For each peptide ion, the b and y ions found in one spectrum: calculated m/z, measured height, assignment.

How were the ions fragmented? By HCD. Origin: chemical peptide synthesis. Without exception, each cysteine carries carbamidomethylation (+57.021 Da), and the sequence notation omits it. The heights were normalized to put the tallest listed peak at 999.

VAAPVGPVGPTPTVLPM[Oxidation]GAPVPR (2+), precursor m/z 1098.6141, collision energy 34
171.113   373 (b2)
175.119   329 (y1)
242.150   276 (b3)
272.172   369 (y2)
339.203   320 (b4)
438.271   128 (b5)
468.293   475 (y4)
495.293   383 (b6)
539.330   85 (y5)
596.352   170 (y6)
625.850   151 (y12 2+)
691.414   86 (b8)
748.435   111 (b9)
753.411   115 (y15 2+)
840.440   999 (y8)
851.471   198 (y17 2+)
879.982   397 (y18 2+)
946.536   231 (b11)
953.524   407 (y9)
978.043   338 (y20 2+)
1013.561   100 (y21 2+)
1052.592   124 (y10)
1153.640   113 (y11)
1250.693   901 (y12)
1351.740   127 (y13)
1448.793   753 (y14)
1505.814   993 (y15)
1701.936   190 (y17)
1758.957   160 (y18)

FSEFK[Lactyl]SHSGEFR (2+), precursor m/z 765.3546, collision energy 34
175.119   416 (y1)
235.108   133 (b2)
322.187   299 (y2)
364.150   177 (b3)
366.675   37 (y6 2+)
410.191   48 (y7 2+)
451.230   62 (y3)
508.251   204 (y4)
510.249   101 (y8 2+)
511.219   65 (b4)
583.783   188 (y9 2+)
595.283   389 (y5)
648.304   59 (y10 2+)
691.820   153 (y11 2+)
732.342   420 (y6)
819.374   999 (y7)
1019.490   437 (y8)
1166.559   233 (y9)
1208.522   55 (b10)
1295.601   109 (y10)

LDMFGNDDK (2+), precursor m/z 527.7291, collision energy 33
147.113   135 (y1)
229.118   596 (b2)
262.140   296 (y2)
360.159   69 (b3)
377.167   173 (y3)
413.674   17 (y7 2+)
491.210   130 (y4)
548.231   950 (y5)
695.299   999 (y6)
826.340   779 (y7)
941.367   596 (y8)

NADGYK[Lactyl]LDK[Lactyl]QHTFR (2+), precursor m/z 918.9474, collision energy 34
175.119   201 (y1)
186.087   387 (b2)
301.114   105 (b3)
322.187   196 (y2)
358.136   176 (b4)
423.235   373 (y3)
502.251   31 (y7 2+)
521.199   106 (b5)
558.793   34 (y8 2+)
560.294   335 (y4)
658.852   142 (y9 2+)
688.353   272 (y5)
721.315   56 (b6)
740.383   31 (y10 2+)
768.894   106 (y11 2+)
826.407   61 (y12 2+)
888.469   635 (y6)
1003.496   830 (y7)
1116.580   999 (y8)
1316.696   591 (y9)
1479.759   95 (y10)
1536.781   154 (y11)
1651.807   121 (y12)